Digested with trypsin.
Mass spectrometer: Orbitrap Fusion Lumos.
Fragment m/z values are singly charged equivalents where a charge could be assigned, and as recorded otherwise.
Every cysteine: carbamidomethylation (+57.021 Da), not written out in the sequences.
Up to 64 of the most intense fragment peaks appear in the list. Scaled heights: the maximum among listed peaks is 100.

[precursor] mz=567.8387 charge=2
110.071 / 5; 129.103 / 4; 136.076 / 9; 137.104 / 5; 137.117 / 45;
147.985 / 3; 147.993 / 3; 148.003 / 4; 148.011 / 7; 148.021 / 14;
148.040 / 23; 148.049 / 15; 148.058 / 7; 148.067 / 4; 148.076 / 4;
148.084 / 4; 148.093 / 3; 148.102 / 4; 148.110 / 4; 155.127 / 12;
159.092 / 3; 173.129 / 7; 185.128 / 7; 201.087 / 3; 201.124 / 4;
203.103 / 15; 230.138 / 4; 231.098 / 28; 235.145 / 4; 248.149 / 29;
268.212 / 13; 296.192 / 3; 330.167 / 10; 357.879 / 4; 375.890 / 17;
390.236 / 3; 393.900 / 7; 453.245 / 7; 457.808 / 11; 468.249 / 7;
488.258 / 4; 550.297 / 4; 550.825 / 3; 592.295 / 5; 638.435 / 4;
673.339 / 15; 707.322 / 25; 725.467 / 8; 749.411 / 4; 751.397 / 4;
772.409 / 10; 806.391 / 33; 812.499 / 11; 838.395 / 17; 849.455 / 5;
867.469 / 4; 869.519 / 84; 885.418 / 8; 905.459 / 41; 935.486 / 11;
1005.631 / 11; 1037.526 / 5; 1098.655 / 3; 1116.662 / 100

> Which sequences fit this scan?
EK[Label:13C(6)15N(2)]GSSASLVLK[Label:13C(6)15N(2)]
Certainty: 99%

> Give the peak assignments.
- y9, 869.52
- y1-H2O, 137.12
- b2-H2O, 248.15
- y2, 268.21
- y1, 155.13
- y10, 1005.63
- y8, 812.50
- y7, 725.47
- b9-H2O, 849.46
- y6, 638.44
- b9, 867.47

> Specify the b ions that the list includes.
b9.

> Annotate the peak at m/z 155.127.
The peak at m/z 155.127 belongs to y1, i.e. the last residue (K), charge 1+.

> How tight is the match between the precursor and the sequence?
Theoretical m/z 567.8386; mass error +0.1 ppm.